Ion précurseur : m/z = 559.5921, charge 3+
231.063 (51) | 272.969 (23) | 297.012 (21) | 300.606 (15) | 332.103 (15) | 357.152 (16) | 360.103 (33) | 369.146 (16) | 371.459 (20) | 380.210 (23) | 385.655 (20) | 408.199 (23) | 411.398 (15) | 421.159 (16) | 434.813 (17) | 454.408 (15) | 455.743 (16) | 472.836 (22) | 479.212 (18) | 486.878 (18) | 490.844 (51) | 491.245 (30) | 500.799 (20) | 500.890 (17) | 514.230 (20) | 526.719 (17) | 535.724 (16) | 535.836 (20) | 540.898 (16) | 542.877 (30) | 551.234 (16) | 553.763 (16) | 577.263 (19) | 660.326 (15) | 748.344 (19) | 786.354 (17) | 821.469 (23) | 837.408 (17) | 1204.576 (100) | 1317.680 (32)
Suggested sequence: DDEIVNKDQEGEASK [90%]
Monoisotopic mass: 1675.7537 Da; Bonds covered: 5 of 14; Taxon: Saccharomyces cerevisiae; Order not shown by the fragments: V5-D8, Q9-E10, G11-K15
Identified fragments: 231.063 = b2, 360.103 = b3, 491.245 = y5, 748.344 = y7, 1204.576 = y11

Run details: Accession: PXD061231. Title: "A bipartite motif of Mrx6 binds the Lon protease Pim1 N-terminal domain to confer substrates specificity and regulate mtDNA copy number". Material from Saccharomyces cerevisiae was analysed. The study asks how the Pet20-domain protein Mrx6, with Pet20 and Mam33, regulates mitochondrial DNA copy number in budding yeast through the Lon protease Pim1. Mitochondrial proteomes and immunoprecipitates from wild-type and mutant strains were analysed by LC-MS/MS to find proteins stabilised when the Mrx6-Pim1 interaction is lost. Sample conditions: material: mitochondria. Proteins were proteolysed with trypsin. Acquisition was done on impact II. These are deconvoluted peaks, so an ion of higher charge, the precursor included, can appear at its 1+ m/z.